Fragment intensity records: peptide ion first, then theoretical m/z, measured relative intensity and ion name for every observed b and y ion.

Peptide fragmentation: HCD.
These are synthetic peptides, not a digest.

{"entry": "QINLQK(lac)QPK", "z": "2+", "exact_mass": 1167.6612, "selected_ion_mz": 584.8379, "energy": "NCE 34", "peaks": {"147.113": [0.162, "y(1)"], "242.150": [0.206, "b(2)"], "244.166": [1.000, "y(2)"], "350.703": [0.013, "y(5)++"], "356.193": [0.209, "b(3)"], "372.224": [0.135, "y(3)"], "407.245": [0.020, "y(6)++"], "469.277": [0.027, "b(4)"], "572.340": [0.518, "y(4)"], "700.399": [0.496, "y(5)"], "797.452": [0.014, "b(6)"], "813.483": [0.366, "y(6)"], "927.526": [0.864, "y(7)"], "1022.563": [0.014, "b(8)"], "1040.610": [0.080, "y(8)"]}}

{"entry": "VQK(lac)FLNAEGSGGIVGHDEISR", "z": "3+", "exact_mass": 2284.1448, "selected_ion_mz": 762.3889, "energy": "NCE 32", "peaks": {"175.119": [0.813, "y(1)"], "228.134": [0.654, "b(2)"], "262.151": [0.215, "y(2)"], "428.250": [1.000, "b(3)"], "456.730": [0.101, "y(8)++"], "504.278": [0.237, "y(4)"], "570.294": [0.104, "y(11)++"], "575.319": [0.310, "b(4)"], "642.321": [0.371, "y(13)++"], "687.357": [0.113, "b(13)++"], "688.403": [0.121, "b(5)"], "706.842": [0.327, "y(14)++"], "742.360": [0.108, "y(15)++"], "756.363": [0.258, "y(6)"], "799.382": [0.433, "y(16)++"], "802.446": [0.036, "b(6)"], "813.385": [0.793, "y(7)"], "855.924": [0.419, "y(17)++"], "873.483": [0.057, "b(7)"], "912.453": [0.595, "y(8)"], "929.458": [0.546, "y(18)++"], "1002.525": [0.057, "b(8)"], "1025.537": [0.163, "y(9)"], "1029.516": [0.248, "y(19)++"], "1082.559": [0.199, "y(10)"], "1139.580": [0.364, "y(11)"], "1146.579": [0.043, "b(10)"], "1226.612": [0.180, "y(12)"], "1283.634": [0.251, "y(13)"], "1412.676": [0.058, "y(14)"], "1483.714": [0.067, "y(15)"], "1710.841": [0.012, "y(17)"]}}

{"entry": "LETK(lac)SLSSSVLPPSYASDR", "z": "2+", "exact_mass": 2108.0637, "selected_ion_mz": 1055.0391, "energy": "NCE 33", "peaks": {"175.119": [0.113, "y(1)"], "243.134": [0.056, "b(2)"], "344.182": [0.012, "b(3)"], "377.178": [0.020, "y(3)"], "448.215": [0.038, "y(4)"], "544.298": [0.026, "b(4)"], "611.278": [0.021, "y(5)"], "631.330": [0.022, "b(5)"], "698.310": [0.014, "y(6)"], "744.414": [0.012, "b(6)"], "783.394": [0.011, "y(15)++"], "795.363": [0.074, "y(7)"], "831.435": [0.019, "b(15)++"], "831.446": [0.019, "b(7)"], "892.416": [1.000, "y(8)"], "998.497": [0.019, "y(18)++"], "1005.500": [0.199, "y(9)"], "1005.510": [0.199, "b(9)"], "1104.568": [0.082, "y(10)"], "1104.578": [0.082, "b(10)"], "1191.600": [0.109, "y(11)"], "1278.632": [0.148, "y(12)"], "1365.664": [0.198, "y(13)"], "1478.749": [0.062, "y(14)"], "1565.781": [0.085, "y(15)"], "1765.897": [0.014, "y(16)"]}}

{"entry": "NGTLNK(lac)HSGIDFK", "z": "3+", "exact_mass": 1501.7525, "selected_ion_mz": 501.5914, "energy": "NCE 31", "peaks": {"147.113": [0.370, "y(1)"], "172.072": [0.210, "b(2)"], "273.119": [0.051, "b(3)"], "290.160": [0.043, "y(5)++"], "294.181": [1.000, "y(2)"], "333.676": [0.003, "y(6)++"], "402.206": [0.082, "y(7)++"], "409.208": [0.112, "y(3)"], "522.292": [0.011, "y(4)"], "559.285": [0.432, "y(9)++"], "579.314": [0.121, "y(5)"], "605.297": [0.011, "b(11)++"], "615.828": [0.294, "y(10)++"], "666.346": [0.253, "y(6)"], "666.351": [0.253, "y(11)++"], "678.831": [0.005, "b(12)++"], "694.862": [0.099, "y(12)++"], "700.362": [0.052, "b(6)"], "803.405": [0.104, "y(7)"], "1003.521": [0.030, "y(8)"], "1094.559": [0.007, "b(10)"], "1117.564": [0.052, "y(9)"], "1230.648": [0.008, "y(10)"]}}

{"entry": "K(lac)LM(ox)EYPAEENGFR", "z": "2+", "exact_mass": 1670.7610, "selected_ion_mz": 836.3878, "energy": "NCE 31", "peaks": {"175.119": [0.275, "y(1)"], "314.207": [0.244, "b(2)"], "322.187": [0.012, "y(2)"], "379.209": [0.030, "y(3)"], "460.217": [0.095, "y(8)++"], "461.243": [0.256, "b(3)"], "493.252": [0.126, "y(4)"], "590.285": [0.082, "b(4)"], "622.294": [0.087, "y(5)"], "647.287": [0.011, "b(10)++"], "675.798": [0.015, "b(11)++"], "679.788": [0.009, "y(11)++"], "736.330": [0.010, "y(12)++"], "751.337": [0.113, "y(6)"], "753.349": [0.013, "b(5)"], "822.374": [0.091, "y(7)"], "919.427": [1.000, "y(8)"], "921.439": [0.051, "b(7)"], "1082.490": [0.246, "y(9)"], "1211.533": [0.231, "y(10)"], "1358.568": [0.073, "y(11)"]}}

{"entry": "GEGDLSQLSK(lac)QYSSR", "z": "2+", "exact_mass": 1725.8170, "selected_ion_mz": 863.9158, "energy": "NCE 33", "peaks": {"175.119": [0.151, "y(1)"], "187.071": [0.194, "b(2)"], "244.093": [0.117, "b(3)"], "262.151": [0.103, "y(2)"], "349.183": [0.238, "y(3)"], "359.120": [0.200, "b(4)"], "472.204": [0.068, "b(5)"], "512.246": [0.239, "y(4)"], "559.236": [0.033, "b(6)"], "640.305": [0.256, "y(5)"], "684.859": [0.025, "y(11)++"], "687.294": [0.049, "b(7)"], "800.378": [0.079, "b(8)"], "840.421": [0.244, "y(6)"], "927.453": [1.000, "y(7)"], "1040.537": [0.677, "y(8)"], "1168.596": [0.484, "y(9)"], "1255.628": [0.903, "y(10)"], "1368.712": [0.121, "y(11)"], "1378.649": [0.049, "b(12)"], "1540.760": [0.032, "y(13)"]}}

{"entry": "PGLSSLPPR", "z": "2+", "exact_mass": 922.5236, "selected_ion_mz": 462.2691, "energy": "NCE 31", "peaks": {"155.081": [1.000, "b(2)"], "175.119": [0.539, "y(1)"], "268.166": [0.277, "b(3)"], "355.198": [0.166, "b(4)"], "369.224": [0.634, "y(3)"], "385.232": [0.087, "y(7)++"], "442.230": [0.083, "b(5)"], "482.309": [0.156, "y(4)"], "569.341": [0.399, "y(5)"], "656.373": [0.910, "y(6)"], "769.457": [0.308, "y(7)"], "826.478": [0.863, "y(8)"]}}

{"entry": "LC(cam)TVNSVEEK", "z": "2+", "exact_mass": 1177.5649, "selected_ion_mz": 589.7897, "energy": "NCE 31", "peaks": {"147.113": [0.268, "y(1)"], "274.122": [0.286, "b(2)"], "276.155": [0.118, "y(2)"], "375.170": [0.063, "b(3)"], "402.709": [0.018, "y(7)++"], "405.198": [0.088, "y(3)"], "453.232": [0.109, "y(8)++"], "504.266": [0.053, "y(4)"], "533.248": [0.165, "y(9)++"], "705.341": [0.338, "y(6)"], "804.410": [0.201, "y(7)"], "905.457": [1.000, "y(8)"], "1065.488": [0.124, "y(9)"]}}

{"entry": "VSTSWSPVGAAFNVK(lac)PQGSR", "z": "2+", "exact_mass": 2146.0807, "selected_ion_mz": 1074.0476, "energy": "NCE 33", "peaks": {"175.119": [0.122, "y(1)"], "187.108": [0.061, "b(2)"], "319.172": [0.066, "y(3)"], "544.284": [0.896, "y(5)"], "744.400": [0.358, "y(6)"], "843.468": [0.097, "y(7)"], "957.511": [0.217, "y(8)"], "1104.580": [0.278, "y(9)"], "1175.617": [0.292, "y(10)"], "1246.654": [0.140, "y(11)"], "1303.675": [0.508, "y(12)"], "1402.744": [0.070, "y(13)"], "1499.797": [1.000, "y(14)"], "1586.828": [0.359, "y(15)"]}}

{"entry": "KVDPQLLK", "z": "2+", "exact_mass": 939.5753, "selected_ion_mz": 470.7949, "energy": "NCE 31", "peaks": {"147.113": [1.000, "y(1)"], "228.171": [0.075, "b(2)"], "251.173": [0.009, "y(4)++"], "260.197": [0.384, "y(2)"], "284.658": [0.043, "b(5)++"], "343.198": [0.474, "b(3)"], "357.213": [0.239, "y(6)++"], "373.281": [0.173, "y(3)"], "501.340": [0.051, "y(4)"], "568.309": [0.143, "b(5)"], "598.392": [0.977, "y(5)"], "681.393": [0.233, "b(6)"], "713.419": [0.717, "y(6)"], "794.477": [0.130, "b(7)"], "812.488": [0.676, "y(7)"]}}

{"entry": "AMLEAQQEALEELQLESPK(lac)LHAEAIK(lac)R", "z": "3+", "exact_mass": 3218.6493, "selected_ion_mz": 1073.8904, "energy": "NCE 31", "peaks": {"175.119": [0.284, "y(1)"], "203.085": [1.000, "b(2)"], "316.169": [0.421, "b(3)"], "375.235": [0.148, "y(2)"], "380.222": [0.114, "y(6)++"], "445.212": [0.290, "b(4)"], "448.751": [0.019, "y(7)++"], "488.319": [0.221, "y(3)"], "516.249": [0.068, "b(5)"], "559.356": [0.031, "y(4)"], "644.307": [0.167, "b(6)"], "653.878": [0.147, "y(10)++"], "688.399": [0.109, "y(5)"], "697.394": [0.376, "y(11)++"], "759.436": [0.084, "y(6)"], "761.915": [0.101, "y(12)++"], "772.366": [0.024, "b(7)"], "818.457": [0.281, "y(13)++"], "896.495": [0.358, "y(7)"], "901.408": [0.015, "b(8)"], "939.028": [0.623, "y(15)++"], "972.445": [0.134, "b(9)"], "1009.579": [0.191, "y(8)"], "1068.071": [0.387, "y(17)++"], "1085.530": [0.075, "b(10)"], "1124.613": [0.095, "y(18)++"], "1160.131": [0.528, "y(19)++"], "1224.653": [0.662, "y(20)++"], "1288.682": [0.049, "y(21)++"], "1306.748": [0.217, "y(10)"], "1352.711": [0.164, "y(22)++"], "1388.230": [0.389, "y(23)++"], "1393.780": [0.151, "y(11)"], "1452.751": [0.266, "y(24)++"], "1522.822": [0.061, "y(12)"], "1763.965": [0.025, "y(14)"], "1913.916": [0.060, "b(17)"]}}